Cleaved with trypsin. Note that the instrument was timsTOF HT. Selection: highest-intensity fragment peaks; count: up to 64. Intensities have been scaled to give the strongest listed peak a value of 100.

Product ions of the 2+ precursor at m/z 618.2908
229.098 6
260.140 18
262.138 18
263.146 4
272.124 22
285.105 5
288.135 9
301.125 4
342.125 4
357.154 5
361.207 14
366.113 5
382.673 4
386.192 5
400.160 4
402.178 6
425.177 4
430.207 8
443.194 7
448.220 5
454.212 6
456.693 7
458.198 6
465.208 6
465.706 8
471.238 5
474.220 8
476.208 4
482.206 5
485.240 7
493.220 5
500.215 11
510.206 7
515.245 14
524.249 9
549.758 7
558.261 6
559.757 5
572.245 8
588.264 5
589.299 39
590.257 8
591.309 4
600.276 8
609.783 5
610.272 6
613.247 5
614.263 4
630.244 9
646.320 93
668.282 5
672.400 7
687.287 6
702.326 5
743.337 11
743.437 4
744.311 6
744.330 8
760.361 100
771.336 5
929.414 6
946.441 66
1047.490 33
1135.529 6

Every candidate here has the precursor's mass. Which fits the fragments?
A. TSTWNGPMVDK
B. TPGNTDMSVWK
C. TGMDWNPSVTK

TSTWNGPMVDK, candidate A. Per candidate, the matched b and y ions number 11 for A, 0 for B and 0 for C.

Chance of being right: 99%
Fragment assignments:
760.36	y7
646.32	y6
946.44	y8
589.30	y5
1047.49	y9
272.12	b3-H2O
260.14	internal TW-CO
262.14	y2
361.21	y3
515.25	y9-H2O++
743.34	y7-NH3
288.14	internal TW
524.25	y9++
630.24	b6-NH3
590.26	b5
572.25	b5-H2O
744.33	b7
443.19	internal PMVD
402.18	internal TWN
229.10	internal PM
458.20	b4-H2O
465.21	y8-NH3++
929.41	y8-NH3
448.22	a4
476.21	b4
400.16	internal NGPM